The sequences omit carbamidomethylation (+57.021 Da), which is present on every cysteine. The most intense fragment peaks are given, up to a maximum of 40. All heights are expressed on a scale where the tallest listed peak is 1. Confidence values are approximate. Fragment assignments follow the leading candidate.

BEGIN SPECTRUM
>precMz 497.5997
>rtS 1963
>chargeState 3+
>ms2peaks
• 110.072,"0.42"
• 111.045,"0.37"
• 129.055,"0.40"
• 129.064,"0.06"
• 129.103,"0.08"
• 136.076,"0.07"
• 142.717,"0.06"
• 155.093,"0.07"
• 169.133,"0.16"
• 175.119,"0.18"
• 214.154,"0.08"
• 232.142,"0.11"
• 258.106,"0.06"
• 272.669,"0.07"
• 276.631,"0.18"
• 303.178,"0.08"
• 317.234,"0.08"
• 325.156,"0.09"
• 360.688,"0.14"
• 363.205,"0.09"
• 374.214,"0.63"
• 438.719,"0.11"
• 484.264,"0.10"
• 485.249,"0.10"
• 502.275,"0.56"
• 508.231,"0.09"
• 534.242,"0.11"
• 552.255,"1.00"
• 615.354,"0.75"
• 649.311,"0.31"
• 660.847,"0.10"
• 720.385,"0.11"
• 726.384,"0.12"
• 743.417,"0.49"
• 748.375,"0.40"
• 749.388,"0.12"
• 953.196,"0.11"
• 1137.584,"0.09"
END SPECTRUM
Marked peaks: y1 at 175.119 | y2 at 232.142 | y3 at 303.178 | y4 at 374.214 | y5 at 502.275 | y6 at 615.354 | y7 at 743.417 | b4 at 552.255 | b4^2+ at 276.631 | b5 at 649.311 | b5^2+ at 325.156 | b6 at 748.375 | b7^2+ at 438.719 | y5-NH3 at 485.249 | y7-NH3 at 726.384 | b4-H2O at 534.242 | a6 at 720.385 | Imm-H at 110.072
Matches:
* [Acetyl]-RHTDPVQLQAAGR (0.99)
Intensity explained: 71% | Protein: GRB2-related adapter protein 2 (GRAP2, O75791) | Taxon: Homo sapiens | Measured neutral mass: 1489.777 Da

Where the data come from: Source species: Homo sapiens. Digestion protease: trypsin. Fragmentation was carried out by HCD.